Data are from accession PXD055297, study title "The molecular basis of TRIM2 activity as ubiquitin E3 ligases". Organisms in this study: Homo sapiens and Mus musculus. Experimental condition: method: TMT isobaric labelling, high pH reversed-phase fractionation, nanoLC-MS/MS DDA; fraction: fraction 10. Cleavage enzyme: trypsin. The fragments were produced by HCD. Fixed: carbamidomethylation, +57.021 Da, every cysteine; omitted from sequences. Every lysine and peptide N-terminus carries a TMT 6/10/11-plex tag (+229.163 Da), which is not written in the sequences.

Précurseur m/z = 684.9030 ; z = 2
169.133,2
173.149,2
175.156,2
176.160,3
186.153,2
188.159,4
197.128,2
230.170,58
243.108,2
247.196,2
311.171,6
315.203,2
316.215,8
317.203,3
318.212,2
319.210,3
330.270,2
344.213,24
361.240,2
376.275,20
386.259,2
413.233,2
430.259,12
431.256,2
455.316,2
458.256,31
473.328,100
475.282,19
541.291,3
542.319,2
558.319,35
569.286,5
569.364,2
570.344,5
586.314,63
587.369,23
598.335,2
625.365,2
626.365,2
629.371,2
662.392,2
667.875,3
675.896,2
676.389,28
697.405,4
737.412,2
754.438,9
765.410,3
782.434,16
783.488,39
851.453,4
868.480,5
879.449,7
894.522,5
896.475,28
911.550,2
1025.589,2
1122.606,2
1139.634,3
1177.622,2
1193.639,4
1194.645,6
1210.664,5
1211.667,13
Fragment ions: 376.275 y1; 473.328 y2; 587.369 y3; 783.488 y5; 911.550 y6; 1025.589 y7; 344.213 b1; 458.256 b2; 586.314 b3; 782.434 b5; 896.475 b6; 455.316 y2-H2O; 570.344 y3-NH3; 894.522 y6-NH3; 569.286 b3-NH3; 765.410 b5-NH3; 879.449 b6-NH3; 316.215 a1; 430.259 a2; 558.319 a3; 754.438 a5; 868.480 a6; 675.896 precursor-H2O^2; 676.389 precursor-NH3^2; 169.133 internal PV-CO; 197.128 internal PV; 243.108 internal NQ; 311.171 internal PVN; 230.170 tag ion
Potential peptides:
#1 NNQPVNPK (0.99)
Precursor mass error: -0.9 ppm
Share of listed intensity explained: 82%
Bond coverage: 6 of 7
Species: Mus musculus
Observed mass: 1367.791 Da